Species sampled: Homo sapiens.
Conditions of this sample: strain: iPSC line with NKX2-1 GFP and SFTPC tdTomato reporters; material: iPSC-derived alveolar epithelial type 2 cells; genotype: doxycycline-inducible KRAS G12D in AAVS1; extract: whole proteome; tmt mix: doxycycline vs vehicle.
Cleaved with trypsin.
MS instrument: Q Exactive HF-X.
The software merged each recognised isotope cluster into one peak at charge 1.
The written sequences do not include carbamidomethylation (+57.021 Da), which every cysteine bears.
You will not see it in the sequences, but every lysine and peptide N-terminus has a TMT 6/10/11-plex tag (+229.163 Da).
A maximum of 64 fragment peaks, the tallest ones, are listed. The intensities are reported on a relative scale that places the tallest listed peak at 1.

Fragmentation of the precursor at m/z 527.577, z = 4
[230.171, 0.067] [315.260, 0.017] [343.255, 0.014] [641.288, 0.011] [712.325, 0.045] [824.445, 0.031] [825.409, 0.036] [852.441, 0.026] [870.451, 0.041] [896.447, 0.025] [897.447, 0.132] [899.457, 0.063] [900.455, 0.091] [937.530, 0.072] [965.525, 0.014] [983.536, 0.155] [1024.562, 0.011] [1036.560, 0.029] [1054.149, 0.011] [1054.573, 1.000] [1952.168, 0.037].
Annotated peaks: 343.255 is b1 +I | 315.260 is a1 | 1054.149 is prec²⁺ | 230.171 is tag ion
Candidates: {"IKQFTLEEKQR": "weak, 60%"}
Measured neutral mass: 2106.279 Da